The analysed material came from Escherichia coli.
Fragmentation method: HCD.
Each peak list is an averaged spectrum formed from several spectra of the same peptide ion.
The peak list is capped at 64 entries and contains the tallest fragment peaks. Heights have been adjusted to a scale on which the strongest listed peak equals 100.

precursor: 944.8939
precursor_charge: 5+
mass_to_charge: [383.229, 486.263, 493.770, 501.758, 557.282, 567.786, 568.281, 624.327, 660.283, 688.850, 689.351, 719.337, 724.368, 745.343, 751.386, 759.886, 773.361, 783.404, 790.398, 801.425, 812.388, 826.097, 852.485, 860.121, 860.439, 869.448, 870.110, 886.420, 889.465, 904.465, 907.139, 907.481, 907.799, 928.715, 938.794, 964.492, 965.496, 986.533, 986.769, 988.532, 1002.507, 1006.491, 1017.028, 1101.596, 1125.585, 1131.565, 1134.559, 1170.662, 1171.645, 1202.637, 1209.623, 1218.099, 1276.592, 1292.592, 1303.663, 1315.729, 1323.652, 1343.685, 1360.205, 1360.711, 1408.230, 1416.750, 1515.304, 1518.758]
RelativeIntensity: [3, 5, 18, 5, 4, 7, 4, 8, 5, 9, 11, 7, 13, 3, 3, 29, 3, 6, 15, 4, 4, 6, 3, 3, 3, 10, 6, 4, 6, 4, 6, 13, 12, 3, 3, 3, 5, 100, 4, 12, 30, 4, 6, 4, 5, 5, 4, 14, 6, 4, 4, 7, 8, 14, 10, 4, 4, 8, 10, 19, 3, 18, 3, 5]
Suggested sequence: KRQVSGDEAYLEAAPLAELHAPAGMILPVTSGNYAIPVTNGSGAVGK
Certainty: 90%
Modifications: none; Calculated mass: 4719.4330 Da; Backbone bonds with an ion: 12 of 46
Assigned peaks:
986.533: y11
493.770: y11++
1170.662: y13
1134.559: b10
567.786: b10++
624.327: b11++
688.850: b12++
724.368: b13++
1518.758: b14
759.886: b14++
1125.585: b21++
1209.623: b23++
1303.663: b25++
869.448: b25+++
1360.205: b26++
907.139: b26+++
1416.750: b27++
1408.230: b27-NH3++
568.281: b10++ isotope
689.351: b12++ isotope
907.481: b26+++ isotope
1360.711: b26++ isotope